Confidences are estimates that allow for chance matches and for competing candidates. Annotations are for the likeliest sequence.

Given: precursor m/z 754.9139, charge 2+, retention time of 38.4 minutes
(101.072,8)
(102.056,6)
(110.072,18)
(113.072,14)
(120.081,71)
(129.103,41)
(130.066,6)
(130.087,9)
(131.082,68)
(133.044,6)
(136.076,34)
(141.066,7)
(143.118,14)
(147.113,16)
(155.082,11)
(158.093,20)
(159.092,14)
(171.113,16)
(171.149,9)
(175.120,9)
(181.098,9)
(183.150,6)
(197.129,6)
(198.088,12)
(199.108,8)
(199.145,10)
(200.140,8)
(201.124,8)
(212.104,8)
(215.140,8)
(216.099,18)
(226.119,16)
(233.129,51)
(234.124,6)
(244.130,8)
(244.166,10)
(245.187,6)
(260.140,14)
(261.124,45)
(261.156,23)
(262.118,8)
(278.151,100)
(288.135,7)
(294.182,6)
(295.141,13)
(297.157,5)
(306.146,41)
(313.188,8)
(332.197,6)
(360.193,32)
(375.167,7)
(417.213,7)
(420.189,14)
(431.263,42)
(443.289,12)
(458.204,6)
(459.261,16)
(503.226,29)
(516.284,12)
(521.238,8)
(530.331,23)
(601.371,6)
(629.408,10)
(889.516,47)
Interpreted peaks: y1 at 147.11 | y2 at 261.16 | y4 at 431.26 | y5 at 530.33 | y8 at 889.52 | b2 at 306.15 | b3 at 420.19 | b4 at 521.24 | y1-18 at 129.10 | y1-17 at 130.09 | y2-17 at 244.13 | b2-18 at 288.14 | b4-18 at 503.23 | a1 at 131.08 | a2 at 278.15 | internal-GL-28 at 143.12 | internal-GL at 171.11 | internal-VV-28 at 171.15 | internal-VP at 197.13 | internal-NT-18 at 198.09 | internal-VV at 199.15 | internal-TV at 201.12 | internal-NT at 216.10 | internal-PY-28 at 233.13 | internal-FN-28 at 234.12 | internal-PY at 261.12 | internal-FN at 262.12 | internal-VPY at 360.19 | internal-VPYV at 459.26 | internal-PYVVG at 516.28 | immonium F at 120.08 | immonium Y at 136.08
Likeliest peptide: [Carbamidomethyl]-TFNTVPYVVGLNK (75%); else something unlisted (25%)
Precursor neutral mass: 1507.813 Da

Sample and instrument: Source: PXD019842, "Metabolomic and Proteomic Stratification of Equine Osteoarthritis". The sample derives from Equus caballus. Recorded for this sample: material: synovial fluid; extract: native (no depletion). The peptides come from proteins digested with trypsin. The instrument used was Q Exactive.